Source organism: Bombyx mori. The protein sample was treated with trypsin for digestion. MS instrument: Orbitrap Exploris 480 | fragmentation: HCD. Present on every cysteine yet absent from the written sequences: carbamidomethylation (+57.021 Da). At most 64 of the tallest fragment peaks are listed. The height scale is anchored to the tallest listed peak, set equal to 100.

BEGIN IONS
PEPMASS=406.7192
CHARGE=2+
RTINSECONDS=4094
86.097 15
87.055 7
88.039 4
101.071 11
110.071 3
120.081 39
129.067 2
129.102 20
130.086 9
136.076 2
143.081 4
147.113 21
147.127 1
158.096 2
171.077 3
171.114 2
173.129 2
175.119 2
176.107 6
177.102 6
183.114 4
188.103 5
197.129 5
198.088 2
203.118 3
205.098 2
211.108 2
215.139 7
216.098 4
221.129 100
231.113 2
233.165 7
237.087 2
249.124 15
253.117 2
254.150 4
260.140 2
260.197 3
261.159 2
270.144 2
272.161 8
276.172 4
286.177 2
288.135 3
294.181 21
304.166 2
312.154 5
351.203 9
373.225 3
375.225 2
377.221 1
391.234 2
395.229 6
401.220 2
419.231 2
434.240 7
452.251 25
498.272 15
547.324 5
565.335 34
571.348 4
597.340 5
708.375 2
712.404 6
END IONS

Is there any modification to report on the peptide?
No modification to report.

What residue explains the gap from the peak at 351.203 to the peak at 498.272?
The residue matching the gap of 147.069 is phenylalanine (F), residue mass 147.068.

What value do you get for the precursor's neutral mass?
811.424 Da, found by subtracting 1.00728 from the m/z and multiplying the difference by 2.

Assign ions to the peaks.
a1: 87.055
immonium F: 120.081
y1-H2O: 129.102
y1-NH3: 130.086
y1: 147.113
a2: 188.103
b2-H2O: 198.088
b2: 216.098
y2-H2O: 276.172
y2: 294.181
internal VFG: 304.166
y3: 351.203
y4: 498.272
y5: 597.340

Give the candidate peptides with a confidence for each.
NTVFGFK - 99%

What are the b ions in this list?
b2.

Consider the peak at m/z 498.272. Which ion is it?
Assignment for m/z 498.272: y4, i.e. the last 4 residues (FGFK), charge 1+.